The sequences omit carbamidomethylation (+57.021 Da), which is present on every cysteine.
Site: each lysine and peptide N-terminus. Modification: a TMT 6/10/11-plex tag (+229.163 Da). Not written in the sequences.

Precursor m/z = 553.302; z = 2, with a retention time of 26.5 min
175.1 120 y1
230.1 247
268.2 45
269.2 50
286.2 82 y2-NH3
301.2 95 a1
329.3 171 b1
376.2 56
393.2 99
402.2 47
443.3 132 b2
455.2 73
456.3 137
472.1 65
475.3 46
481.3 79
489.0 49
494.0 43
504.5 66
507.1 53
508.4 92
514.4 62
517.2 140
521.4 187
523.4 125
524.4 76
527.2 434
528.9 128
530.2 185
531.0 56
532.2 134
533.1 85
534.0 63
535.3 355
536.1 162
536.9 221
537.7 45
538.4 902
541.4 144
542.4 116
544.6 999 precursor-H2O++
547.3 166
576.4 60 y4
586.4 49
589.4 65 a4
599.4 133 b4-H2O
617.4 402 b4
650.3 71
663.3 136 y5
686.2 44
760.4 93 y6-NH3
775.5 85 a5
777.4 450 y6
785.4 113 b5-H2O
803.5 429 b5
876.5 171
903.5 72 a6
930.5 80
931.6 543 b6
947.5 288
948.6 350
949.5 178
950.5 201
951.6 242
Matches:
* VNSSWQR | 99%
Share of listed intensity explained: 38%; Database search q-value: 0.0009; Species: Homo sapiens; Precursor neutral mass: 1104.589 Da

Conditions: The material is from Homo sapiens. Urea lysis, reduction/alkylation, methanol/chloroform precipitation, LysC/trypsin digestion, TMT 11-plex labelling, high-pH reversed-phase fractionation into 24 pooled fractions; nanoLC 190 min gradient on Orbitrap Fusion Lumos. Recorded for this sample: run type: fraction series; strain: Jurkat; material: cells; health: T-cell acute lymphoblastic leukemia cell line; time: 4 hours; tmt channels: vehicle (DMSO) x3, ALV1 1 µM, ALV2 1 µM; fraction: 19. The digestion used trypsin. The instrument in this experiment was Orbitrap Fusion Lumos; ions were fragmented by CID. Fragment masses are of low resolution, good to about 0.5 m/z.